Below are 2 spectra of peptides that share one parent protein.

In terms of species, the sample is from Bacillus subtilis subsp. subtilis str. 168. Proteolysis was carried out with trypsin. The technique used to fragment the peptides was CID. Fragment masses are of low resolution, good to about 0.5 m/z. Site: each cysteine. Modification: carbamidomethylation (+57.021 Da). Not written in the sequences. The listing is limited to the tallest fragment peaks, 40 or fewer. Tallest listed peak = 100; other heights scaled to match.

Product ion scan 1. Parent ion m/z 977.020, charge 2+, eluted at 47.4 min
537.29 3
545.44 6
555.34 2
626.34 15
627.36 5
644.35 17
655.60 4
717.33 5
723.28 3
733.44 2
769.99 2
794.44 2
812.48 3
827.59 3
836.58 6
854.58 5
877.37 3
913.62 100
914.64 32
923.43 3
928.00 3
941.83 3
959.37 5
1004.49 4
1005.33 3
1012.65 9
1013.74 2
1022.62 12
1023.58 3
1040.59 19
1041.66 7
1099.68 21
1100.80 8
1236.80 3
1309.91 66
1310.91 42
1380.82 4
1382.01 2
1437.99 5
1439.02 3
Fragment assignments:
ion	m/z
y5	545.44
b6-H2O	555.34
b7-H2O	626.34
b7	644.35
y13^2	655.60
y7	717.33
b8-H2O	723.28
y16^2	769.99
y17^2	827.59
b9-H2O	836.58
b9	854.58
y9	913.62
y9 isotope	914.64
b10-H2O	923.43
y10	1012.65
y10 isotope	1013.74
b11-H2O	1022.62
b11	1040.59
b11 isotope	1041.66
y11	1099.68
y11 isotope	1100.80
b13	1236.80
y13	1309.91
y13 isotope	1310.91
y14	1380.82
y14 isotope	1382.01
y15	1437.99
y15 isotope	1439.02
Candidate peptides: {"EAVDTGAPISVPVGDVTLGR": "99%"}

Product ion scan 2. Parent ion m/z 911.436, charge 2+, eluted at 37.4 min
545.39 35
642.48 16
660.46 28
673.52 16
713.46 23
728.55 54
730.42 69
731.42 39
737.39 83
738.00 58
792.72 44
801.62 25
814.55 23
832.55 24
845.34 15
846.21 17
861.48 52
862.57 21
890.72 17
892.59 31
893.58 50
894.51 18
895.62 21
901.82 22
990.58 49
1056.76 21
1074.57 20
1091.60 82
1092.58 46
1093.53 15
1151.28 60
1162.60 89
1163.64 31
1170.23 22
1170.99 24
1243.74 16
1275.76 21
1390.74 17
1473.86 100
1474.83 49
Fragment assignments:
ion	m/z
y4	545.39
b6-H2O	642.48
b6	660.46
y5	673.52
b7-H2O or y6-NH3	713.46
y6	730.42
y13^2	737.39
y14^2	801.62
b8-H2O	814.55
b8	832.55
y7	861.48
y7 isotope	862.57
y8	990.58
b10-H2O or y9-NH3	1074.57
y9	1091.60
y10	1162.60
y10 isotope	1163.64
y11	1275.76
b13	1390.74
y13	1473.86
y13 isotope	1474.83
Candidate peptides: {"GYQPTLATEMGQLQER": "99%"}

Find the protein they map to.
ATP synthase subunit beta (atpD, P37809).

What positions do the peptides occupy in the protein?
EAVDTGAPISVPVGDVTLGR (75-94), GYQPTLATEMGQLQER (276-291).

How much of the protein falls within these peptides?
Sequence coverage: 36/473 residues, 8%.